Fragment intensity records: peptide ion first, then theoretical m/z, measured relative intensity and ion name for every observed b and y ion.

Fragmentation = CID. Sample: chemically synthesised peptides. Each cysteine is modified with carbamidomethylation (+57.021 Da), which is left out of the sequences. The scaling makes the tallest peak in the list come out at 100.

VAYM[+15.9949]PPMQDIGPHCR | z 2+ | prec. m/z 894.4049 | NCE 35
334.176|8 = b3,335.150|7 = y2,427.701|1 = y7²⁺,472.209|3 = y3,481.212|15 = b4,491.730|1 = y8²⁺,557.250|8 = y9²⁺,569.261|14 = y4,
578.264|1 = b5,605.776|7 = y10²⁺,626.283|31 = y5,654.303|100 = y11²⁺,675.317|2 = b6,727.334|15 = b13²⁺,739.367|35 = y6,806.358|6 = b7,
807.349|7 = b14²⁺,809.352|35 = y13²⁺,844.871|13 = y14²⁺,854.394|14 = y7,934.416|4 = b8,982.452|8 = y8,1049.443|13 = b9,1113.493|2 = y9,
1162.527|14 = b10,1210.546|12 = y10,1219.549|5 = b11,1307.598|93 = y11,1316.601|1 = b12,1453.660|4 = b13,1454.634|4 = y12,1613.691|3 = b14,
1617.697|1 = y13

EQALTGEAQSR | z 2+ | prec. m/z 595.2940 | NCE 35
258.108|4 = b2,262.151|15 = y2,329.146|5 = b3,390.210|17 = y3,431.225|3 = y8²⁺,442.230|8 = b4,461.247|33 = y4,466.743|3 = y9²⁺,
543.277|10 = b5,590.289|7 = y5,647.311|99 = y6,729.341|3 = b7,748.358|100 = y7,800.378|3 = b8,861.442|17 = y8,928.437|3 = b9,
932.480|20 = y9

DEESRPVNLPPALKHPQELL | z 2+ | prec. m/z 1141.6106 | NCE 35
502.287|3 = y4,599.340|28 = y5,617.253|8 = b5,621.864|1 = y11²⁺,653.325|1 = b12²⁺,709.867|1 = b13²⁺,714.305|2 = b6,736.399|14 = y6,
784.962|3 = y14²⁺,813.374|6 = b7,833.488|33 = y15²⁺,842.444|2 = b15²⁺,864.494|11 = y7,890.971|3 = b16²⁺,911.539|3 = y16²⁺,927.417|12 = b8,
955.000|32 = b17²⁺,977.578|10 = y8,1019.576|51 = y18²⁺,1040.501|40 = b9,1048.615|5 = y9,1076.063|100 = b19²⁺,1084.097|95 = y19²⁺,1145.668|2 = y10,
1242.720|42 = y11,1305.643|16 = b12,1355.805|5 = y12,1418.727|16 = b13,1469.848|5 = y13,1546.822|55 = b14,1568.916|3 = y14,1665.969|24 = y15,
1683.881|61 = b15

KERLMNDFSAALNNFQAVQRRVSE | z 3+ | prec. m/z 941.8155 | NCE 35
414.246|4 = b3,472.767|3 = y8²⁺,490.262|3 = y4,527.330|1 = b4,536.797|1 = y9²⁺,561.274|1 = b9²⁺,596.793|2 = b10²⁺,610.331|4 = y10²⁺,
632.311|5 = b11²⁺,646.363|2 = y5,658.370|5 = b5,667.352|3 = y11²⁺,688.853|2 = b12²⁺,724.374|4 = y12²⁺,745.875|6 = b13²⁺,772.413|6 = b6,
774.422|3 = y6,780.916|3 = y13²⁺,802.896|4 = b14²⁺,816.434|6 = y14²⁺,851.953|6 = y15²⁺,873.490|2 = y7,876.430|8 = b15²⁺,887.440|64 = b7,
895.469|9 = y16²⁺,969.003|100 = y17²⁺,975.978|3 = b17²⁺,1025.512|1 = b18²⁺,1026.516|9 = y18²⁺,1034.509|2 = b8,1083.538|9 = y19²⁺,1089.542|2 = b19²⁺,
1121.541|2 = b9,1149.058|13 = y20²⁺,1167.592|3 = b20²⁺,1192.578|4 = b10,1205.600|31 = y21²⁺,1219.654|2 = y10,1245.643|2 = b21²⁺,1263.615|5 = b11,
1283.651|2 = y22²⁺,1295.177|1 = b22²⁺,1338.693|1 = b23²⁺,1376.699|3 = b12,1447.740|1 = y12,1490.742|2 = b13

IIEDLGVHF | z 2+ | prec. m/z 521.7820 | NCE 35
166.086|5 = y1,227.175|28 = b2,303.145|8 = y2,356.218|7 = b3,402.214|3 = y3,408.698|1 = y7²⁺,439.243|56 = b8²⁺,459.235|18 = y4,
465.240|5 = y8²⁺,471.245|7 = b4,572.319|7 = y5,584.329|7 = b5,641.350|2 = b6,687.346|16 = y6,740.419|4 = b7,816.389|100 = y7,
877.478|5 = b8,929.473|5 = y8

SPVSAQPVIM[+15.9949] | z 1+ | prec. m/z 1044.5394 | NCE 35
371.193|1 = b4,442.230|3 = b5,475.258|100 = y4,570.288|36 = b6,603.317|11 = y5,667.341|3 = b7,674.354|3 = y6,761.386|9 = y7,
766.409|30 = b8,860.455|3 = y8,879.493|85 = b9

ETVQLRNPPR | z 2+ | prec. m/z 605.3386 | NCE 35
175.119|5 = y1,231.098|1 = b2,272.172|5 = y2,320.188|2 = y5²⁺,364.208|1 = b6²⁺,369.224|46 = y3,376.730|3 = y6²⁺,440.759|5 = y7²⁺,
458.225|2 = b4,483.267|28 = y4,490.293|8 = y8²⁺,518.283|5 = b9²⁺,540.817|100 = y9²⁺,571.309|3 = b5,639.369|1 = y5,727.410|15 = b6,
752.453|2 = y6,841.453|36 = b7,880.511|1 = y7,938.505|2 = b8,1035.558|6 = b9

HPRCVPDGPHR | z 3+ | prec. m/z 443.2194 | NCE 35
175.119|5 = y1,205.119|1 = y3²⁺,233.630|7 = y4²⁺,235.119|2 = b2,276.129|4 = b4²⁺,312.178|16 = y2,325.663|16 = b5²⁺,339.670|10 = y6²⁺,
374.190|3 = b6²⁺,391.220|2 = b3,409.231|4 = y3,431.703|31 = b7²⁺,460.214|3 = b8²⁺,466.252|25 = y4,469.219|2 = y8²⁺,508.740|2 = b9²⁺,
547.270|4 = y9²⁺,551.251|2 = b4,577.270|10 = b10²⁺,581.279|5 = y5,595.796|100 = y10²⁺,650.319|7 = b5,678.332|13 = y6,862.399|3 = b7